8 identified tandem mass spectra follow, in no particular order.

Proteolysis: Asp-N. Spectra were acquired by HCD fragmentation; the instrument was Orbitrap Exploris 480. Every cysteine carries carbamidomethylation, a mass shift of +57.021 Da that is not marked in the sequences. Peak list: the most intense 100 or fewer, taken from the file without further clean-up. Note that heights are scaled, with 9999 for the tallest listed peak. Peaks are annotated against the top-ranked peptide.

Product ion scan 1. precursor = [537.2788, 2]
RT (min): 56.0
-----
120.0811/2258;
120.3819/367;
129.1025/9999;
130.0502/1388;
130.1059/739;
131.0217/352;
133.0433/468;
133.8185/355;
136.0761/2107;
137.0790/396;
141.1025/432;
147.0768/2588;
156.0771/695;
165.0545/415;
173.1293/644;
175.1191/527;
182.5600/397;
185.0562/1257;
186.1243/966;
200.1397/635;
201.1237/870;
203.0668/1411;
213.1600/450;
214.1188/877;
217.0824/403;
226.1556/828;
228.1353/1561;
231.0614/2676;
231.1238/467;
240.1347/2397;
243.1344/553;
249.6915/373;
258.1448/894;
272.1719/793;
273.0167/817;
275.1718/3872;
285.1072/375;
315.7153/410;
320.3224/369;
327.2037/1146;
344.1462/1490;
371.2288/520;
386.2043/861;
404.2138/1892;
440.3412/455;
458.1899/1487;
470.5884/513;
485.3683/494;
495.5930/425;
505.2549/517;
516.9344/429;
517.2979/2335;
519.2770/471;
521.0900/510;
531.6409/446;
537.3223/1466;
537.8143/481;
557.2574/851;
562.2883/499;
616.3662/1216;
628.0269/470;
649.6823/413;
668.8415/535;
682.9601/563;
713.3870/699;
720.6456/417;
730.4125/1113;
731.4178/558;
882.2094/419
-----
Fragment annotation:
y1 147.0768
y2 275.1718
y3 404.2138
y4 517.2979
y5 616.3662
y6 730.4125
b2 231.0614
b3 344.1462
b4 458.1899
b5 557.2574
y1-NH3 130.0502
y2-NH3 258.1448
y3-H2O 386.2043
y6-NH3 713.3870
a2 203.0668
int. LNV 327.2037
int. LEK 371.2288
y6 isotope 731.4178
Ranked matches:
  DDLNVLEKQ - 99%

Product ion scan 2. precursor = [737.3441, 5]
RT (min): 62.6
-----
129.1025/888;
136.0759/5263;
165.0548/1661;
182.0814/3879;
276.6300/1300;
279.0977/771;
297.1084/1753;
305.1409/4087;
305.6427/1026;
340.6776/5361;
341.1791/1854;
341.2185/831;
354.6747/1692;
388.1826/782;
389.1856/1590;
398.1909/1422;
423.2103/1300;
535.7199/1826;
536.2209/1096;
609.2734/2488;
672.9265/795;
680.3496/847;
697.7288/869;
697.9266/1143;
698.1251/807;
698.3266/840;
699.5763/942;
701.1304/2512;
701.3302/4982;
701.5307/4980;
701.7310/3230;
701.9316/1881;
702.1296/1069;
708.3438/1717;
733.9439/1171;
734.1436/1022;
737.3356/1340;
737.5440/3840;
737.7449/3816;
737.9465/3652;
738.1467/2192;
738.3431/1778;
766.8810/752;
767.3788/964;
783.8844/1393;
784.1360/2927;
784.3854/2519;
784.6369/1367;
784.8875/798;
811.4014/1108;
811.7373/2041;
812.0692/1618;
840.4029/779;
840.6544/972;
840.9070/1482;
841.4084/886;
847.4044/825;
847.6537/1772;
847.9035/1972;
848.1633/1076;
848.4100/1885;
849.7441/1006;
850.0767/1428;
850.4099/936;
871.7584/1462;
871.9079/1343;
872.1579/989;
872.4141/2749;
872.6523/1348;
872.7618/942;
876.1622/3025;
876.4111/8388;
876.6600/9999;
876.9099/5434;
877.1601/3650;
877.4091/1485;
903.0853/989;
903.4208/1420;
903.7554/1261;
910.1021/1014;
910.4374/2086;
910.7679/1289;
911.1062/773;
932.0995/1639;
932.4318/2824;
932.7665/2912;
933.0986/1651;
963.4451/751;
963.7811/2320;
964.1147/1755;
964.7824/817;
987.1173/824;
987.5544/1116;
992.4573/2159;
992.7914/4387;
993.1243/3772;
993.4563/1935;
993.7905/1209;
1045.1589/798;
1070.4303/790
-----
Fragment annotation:
y1 182.0814
y2 297.1084
y20 3+ 871.7584
y21 3+ 910.1021
y22 3+ 963.4451
y23 3+ 992.4573
b3 423.2103
b4 2+ 276.6300
b5 609.2734
b5 2+ 305.1409
b6 708.3438
b6 2+ 354.6747
b7 2+ 398.1909
b9 1070.4303
b9 2+ 535.7199
y2-H2O 279.0977
b7-H2O 2+ 389.1856
a6 680.3496
prec-NH3 5+ 733.9439
imm Y 136.0759
b5 2+ isotope 305.6427
b9 2+ isotope 536.2209
prec-NH3 5+ isotope 734.1436
y21 3+ isotope 910.4374
y21 3+ 2nd isotope 910.7679
y21 3+ 3rd isotope 911.1062
y22 3+ isotope 963.7811
y22 3+ 2nd isotope 964.1147
y23 3+ isotope 992.7914
y23 3+ 2nd isotope 993.1243
y23 3+ 3rd isotope 993.4563
Ranked matches:
  [+42.0106]-SRHEGVSCDACLKGNFRGRRYKCLICYDY - 90%

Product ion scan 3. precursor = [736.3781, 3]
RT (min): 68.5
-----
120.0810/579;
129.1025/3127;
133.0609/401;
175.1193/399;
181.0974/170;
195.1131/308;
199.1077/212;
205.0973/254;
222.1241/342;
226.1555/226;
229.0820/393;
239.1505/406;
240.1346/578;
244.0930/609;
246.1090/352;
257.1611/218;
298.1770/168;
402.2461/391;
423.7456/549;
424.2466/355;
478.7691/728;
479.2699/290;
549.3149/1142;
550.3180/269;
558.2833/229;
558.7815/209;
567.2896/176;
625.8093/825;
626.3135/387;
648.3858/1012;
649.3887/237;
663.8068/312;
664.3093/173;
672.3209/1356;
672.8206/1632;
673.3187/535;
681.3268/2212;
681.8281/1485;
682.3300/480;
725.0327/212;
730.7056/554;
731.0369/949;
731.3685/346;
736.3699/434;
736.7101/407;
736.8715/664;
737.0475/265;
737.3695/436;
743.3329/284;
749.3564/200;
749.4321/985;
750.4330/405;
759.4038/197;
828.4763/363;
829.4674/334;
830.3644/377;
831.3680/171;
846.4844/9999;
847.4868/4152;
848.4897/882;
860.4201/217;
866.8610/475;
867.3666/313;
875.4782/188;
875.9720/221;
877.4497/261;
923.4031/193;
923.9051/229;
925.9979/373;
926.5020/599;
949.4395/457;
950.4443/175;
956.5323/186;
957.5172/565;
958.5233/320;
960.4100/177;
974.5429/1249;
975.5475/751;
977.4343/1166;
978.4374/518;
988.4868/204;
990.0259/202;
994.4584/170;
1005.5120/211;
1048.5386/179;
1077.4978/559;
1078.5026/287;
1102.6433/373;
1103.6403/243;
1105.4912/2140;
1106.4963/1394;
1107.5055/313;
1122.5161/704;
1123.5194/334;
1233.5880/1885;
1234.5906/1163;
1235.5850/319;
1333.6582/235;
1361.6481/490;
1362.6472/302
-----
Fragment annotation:
y6 681.3268
y9 1105.4912
y10 1233.5880
y14 2+ 877.4497
y16 2+ 990.0259
b8 974.5429
b9 1102.6433
b5-H2O 549.3149
b8-H2O 956.5323
b8-NH3 957.5172
a3 298.1770
prec-NH3 3+ 730.7056
imm F 120.0810
b5-H2O isotope 550.3180
y6 isotope 682.3300
prec-NH3 3+ isotope 731.0369
prec-NH3 3+ 2nd isotope 731.3685
b8-NH3 isotope 958.5233
b8 isotope 975.5475
b9 isotope 1103.6403
y9 isotope 1106.4963
y9 2nd isotope 1107.5055
y10 isotope 1234.5906
y10 2nd isotope 1235.5850
Ranked matches:
  DIPQLFFLKNFYAEAFFP - 90%

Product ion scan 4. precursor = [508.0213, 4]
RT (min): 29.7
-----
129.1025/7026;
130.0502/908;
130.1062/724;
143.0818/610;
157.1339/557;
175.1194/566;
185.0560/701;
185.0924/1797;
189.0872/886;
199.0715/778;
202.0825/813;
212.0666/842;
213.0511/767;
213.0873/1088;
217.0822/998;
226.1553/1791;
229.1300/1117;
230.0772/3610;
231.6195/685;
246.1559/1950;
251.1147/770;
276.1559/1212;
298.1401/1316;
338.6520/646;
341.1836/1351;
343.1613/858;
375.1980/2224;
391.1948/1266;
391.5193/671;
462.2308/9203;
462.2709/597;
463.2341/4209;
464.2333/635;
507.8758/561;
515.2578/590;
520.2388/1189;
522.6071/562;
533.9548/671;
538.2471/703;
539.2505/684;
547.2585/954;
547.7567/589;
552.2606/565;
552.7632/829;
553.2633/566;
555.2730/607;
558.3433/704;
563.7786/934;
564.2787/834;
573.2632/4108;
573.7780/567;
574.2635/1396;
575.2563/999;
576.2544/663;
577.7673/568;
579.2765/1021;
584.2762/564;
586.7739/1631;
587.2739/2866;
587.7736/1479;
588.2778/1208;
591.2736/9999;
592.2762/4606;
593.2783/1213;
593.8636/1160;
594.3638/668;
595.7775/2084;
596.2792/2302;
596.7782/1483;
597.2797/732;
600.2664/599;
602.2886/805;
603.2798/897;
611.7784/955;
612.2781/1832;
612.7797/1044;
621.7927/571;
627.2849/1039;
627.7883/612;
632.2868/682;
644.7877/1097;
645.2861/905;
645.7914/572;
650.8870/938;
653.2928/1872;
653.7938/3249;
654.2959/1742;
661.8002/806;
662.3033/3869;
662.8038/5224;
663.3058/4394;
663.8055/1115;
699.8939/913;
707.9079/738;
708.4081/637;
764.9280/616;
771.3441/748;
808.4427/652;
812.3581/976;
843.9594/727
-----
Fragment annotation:
y2 276.1559
y9 2+ 558.3433
y10 2+ 593.8636
y11 2+ 650.8870
y12 2+ 707.9079
y13 2+ 764.9280
y14 2+ 808.4427
y15 2+ 843.9594
b2 230.0772
b3 343.1613
y1-H2O 130.0502
b2-H2O 212.0666
b2-NH3 213.0511
a2 202.0825
y10 2+ isotope 594.3638
y12 2+ isotope 708.4081
Ranked matches:
  DNIASNNNAENLKKVKKE - 90%

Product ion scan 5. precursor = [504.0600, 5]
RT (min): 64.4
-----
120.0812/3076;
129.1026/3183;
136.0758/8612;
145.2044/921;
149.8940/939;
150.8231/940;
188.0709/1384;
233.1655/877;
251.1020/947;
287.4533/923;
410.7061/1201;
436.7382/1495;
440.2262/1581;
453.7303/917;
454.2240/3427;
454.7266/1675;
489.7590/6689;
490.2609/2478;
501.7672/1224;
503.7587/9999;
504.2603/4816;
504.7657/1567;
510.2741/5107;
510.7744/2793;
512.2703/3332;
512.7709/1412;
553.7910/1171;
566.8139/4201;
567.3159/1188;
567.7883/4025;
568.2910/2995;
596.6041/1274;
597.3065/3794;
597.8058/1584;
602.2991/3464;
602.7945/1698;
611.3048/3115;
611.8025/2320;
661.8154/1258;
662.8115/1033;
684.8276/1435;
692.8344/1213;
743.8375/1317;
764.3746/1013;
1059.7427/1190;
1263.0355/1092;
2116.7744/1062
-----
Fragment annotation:
y7 2+ 436.7382
y8 2+ 510.2741
y9 2+ 566.8139
b6 2+ 410.7061
b7 2+ 454.2240
b9 2+ 567.7883
b10 2+ 611.3048
b11 2+ 692.8344
y8-NH3 2+ 501.7672
b10-H2O 2+ 602.2991
int. SY 251.1020
imm F 120.0812
imm Y 136.0758
b7 2+ isotope 454.7266
y8 2+ isotope 510.7744
y9 2+ isotope 567.3159
b9 2+ isotope 568.2910
b10 2+ isotope 611.8025
Ranked matches:
  TNRRYESVQSYLFNNRNNKI - 90%

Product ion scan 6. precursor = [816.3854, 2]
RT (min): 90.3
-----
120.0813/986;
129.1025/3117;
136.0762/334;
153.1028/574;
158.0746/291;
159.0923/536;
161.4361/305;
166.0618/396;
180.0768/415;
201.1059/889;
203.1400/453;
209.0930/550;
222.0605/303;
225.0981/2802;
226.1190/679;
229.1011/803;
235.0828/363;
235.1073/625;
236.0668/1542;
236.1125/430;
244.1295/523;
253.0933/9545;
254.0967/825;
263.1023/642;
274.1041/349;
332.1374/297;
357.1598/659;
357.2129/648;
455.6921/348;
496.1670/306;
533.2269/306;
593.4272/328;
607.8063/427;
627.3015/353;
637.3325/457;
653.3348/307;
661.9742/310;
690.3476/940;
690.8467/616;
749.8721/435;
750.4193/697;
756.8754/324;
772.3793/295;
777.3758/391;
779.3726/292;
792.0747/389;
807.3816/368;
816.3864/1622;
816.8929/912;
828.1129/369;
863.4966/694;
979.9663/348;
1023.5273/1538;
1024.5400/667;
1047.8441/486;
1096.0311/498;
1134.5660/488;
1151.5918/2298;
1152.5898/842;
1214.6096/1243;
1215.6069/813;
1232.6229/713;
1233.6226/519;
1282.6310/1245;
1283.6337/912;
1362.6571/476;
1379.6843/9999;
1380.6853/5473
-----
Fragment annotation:
y5 637.3325
y6 750.4193
y7 863.4966
y8 1023.5273
y9 1151.5918
y10 1282.6310
y11 1379.6843
y11 2+ 690.3476
b2 253.0933
y2-H2O 263.1023
y9-NH3 1134.5660
y11-NH3 1362.6571
y12-H2O 2+ 749.8721
b2-H2O 235.0828
b3-H2O 332.1374
a2 225.0981
prec-H2O 2+ 807.3816
prec 2+ 816.3864
int. PM-CO 201.1059
int. PM 229.1011
int. PMQ 357.1598
imm F 120.0813
b2 isotope 254.0967
y11 2+ isotope 690.8467
prec 2+ isotope 816.8929
y9 isotope 1152.5898
y10 isotope 1283.6337
y11 isotope 1380.6853
Ranked matches:
  DHPMQCILTRVDF - 99%

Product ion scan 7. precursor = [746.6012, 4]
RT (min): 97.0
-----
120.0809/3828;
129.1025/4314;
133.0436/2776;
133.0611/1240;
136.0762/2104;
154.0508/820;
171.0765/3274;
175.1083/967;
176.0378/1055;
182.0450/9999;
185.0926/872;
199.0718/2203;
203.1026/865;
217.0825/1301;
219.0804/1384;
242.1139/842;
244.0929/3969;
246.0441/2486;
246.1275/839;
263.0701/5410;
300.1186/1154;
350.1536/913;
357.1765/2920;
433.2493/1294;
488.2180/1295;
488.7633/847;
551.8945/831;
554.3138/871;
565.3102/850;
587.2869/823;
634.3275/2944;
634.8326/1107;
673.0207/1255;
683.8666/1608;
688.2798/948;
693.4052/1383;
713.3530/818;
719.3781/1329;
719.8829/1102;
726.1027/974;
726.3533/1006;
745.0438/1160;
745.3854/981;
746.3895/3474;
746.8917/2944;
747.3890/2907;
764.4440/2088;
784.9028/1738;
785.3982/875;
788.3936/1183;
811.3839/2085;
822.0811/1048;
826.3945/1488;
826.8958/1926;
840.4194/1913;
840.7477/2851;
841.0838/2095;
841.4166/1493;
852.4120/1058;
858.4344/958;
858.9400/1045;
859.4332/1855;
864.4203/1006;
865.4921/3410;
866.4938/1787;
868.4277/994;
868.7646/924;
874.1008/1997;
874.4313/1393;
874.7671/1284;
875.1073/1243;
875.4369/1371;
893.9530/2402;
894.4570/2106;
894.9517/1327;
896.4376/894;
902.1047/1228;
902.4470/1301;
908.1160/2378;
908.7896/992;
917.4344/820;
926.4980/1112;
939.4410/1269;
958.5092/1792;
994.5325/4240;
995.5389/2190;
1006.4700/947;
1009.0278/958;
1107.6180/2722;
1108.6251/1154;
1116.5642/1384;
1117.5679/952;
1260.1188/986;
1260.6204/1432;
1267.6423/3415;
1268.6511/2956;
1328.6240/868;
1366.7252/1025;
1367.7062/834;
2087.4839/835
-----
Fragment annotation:
y4 565.3102
y5 693.4052
y6 764.4440
y7 865.4921
y7 2+ 433.2493
y8 994.5325
y9 1107.6180
y9 2+ 554.3138
y10 1267.6423
y10 2+ 634.3275
y11 1366.7252
y11 2+ 683.8666
y12 2+ 719.3781
y13 2+ 784.9028
y14 2+ 858.4344
y15 2+ 893.9530
y19 2+ 1116.5642
y22 2+ 1260.1188
y22 3+ 840.4194
y23 3+ 874.1008
b2 263.0701
y8-H2O 2+ 488.7633
b2-CH4SO 199.0718
b3-CH4SO 300.1186
b7-CH4SO 688.2798
int. AFM 350.1536
imm F 120.0809
imm C(cam) 133.0436
imm Y 136.0762
y10 2+ isotope 634.8326
y12 2+ isotope 719.8829
y13 2+ isotope 785.3982
y22 3+ isotope 840.7477
y22 3+ 2nd isotope 841.0838
y22 3+ 3rd isotope 841.4166
y14 2+ isotope 858.9400
y7 isotope 866.4938
y23 3+ isotope 874.4313
y23 3+ 2nd isotope 874.7671
y23 3+ 3rd isotope 875.1073
y15 2+ isotope 894.4570
y15 2+ 2nd isotope 894.9517
y8 isotope 995.5389
y9 isotope 1108.6251
y22 2+ isotope 1260.6204
y10 isotope 1268.6511
Ranked matches:
  DM[+15.9949]TTGTESETKAFMAVCIETAKRYNL - 99%

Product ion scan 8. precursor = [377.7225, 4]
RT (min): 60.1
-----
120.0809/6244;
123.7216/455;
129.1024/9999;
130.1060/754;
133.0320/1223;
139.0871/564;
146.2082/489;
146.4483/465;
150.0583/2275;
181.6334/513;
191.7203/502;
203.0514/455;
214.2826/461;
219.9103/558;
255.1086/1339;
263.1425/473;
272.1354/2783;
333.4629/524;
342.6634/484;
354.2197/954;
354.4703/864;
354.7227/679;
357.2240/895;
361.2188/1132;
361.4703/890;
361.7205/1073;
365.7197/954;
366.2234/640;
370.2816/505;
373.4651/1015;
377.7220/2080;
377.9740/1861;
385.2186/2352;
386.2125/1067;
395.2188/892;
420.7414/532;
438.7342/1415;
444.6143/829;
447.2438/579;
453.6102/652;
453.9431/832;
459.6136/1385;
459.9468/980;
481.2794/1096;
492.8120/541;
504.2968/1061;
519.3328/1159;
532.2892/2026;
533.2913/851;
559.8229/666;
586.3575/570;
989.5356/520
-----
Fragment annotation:
y1 150.0583
y2 263.1425
y4 519.3328
b2 272.1354
b3 385.2186
b4 532.2892
b6 2+ 395.2188
b7 2+ 438.7342
b8 989.5356
b11 3+ 453.6102
b2-NH3 255.1086
b6-H2O 2+ 386.2125
a3 357.2240
a4 504.2968
prec-NH3 4+ 373.4651
prec 4+ 377.7220
int. IKK 370.2816
imm F 120.0809
prec 4+ isotope 377.9740
b11 3+ isotope 453.9431
b4 isotope 533.2913
Ranked matches:
  DRLFKESIKKIM - 99%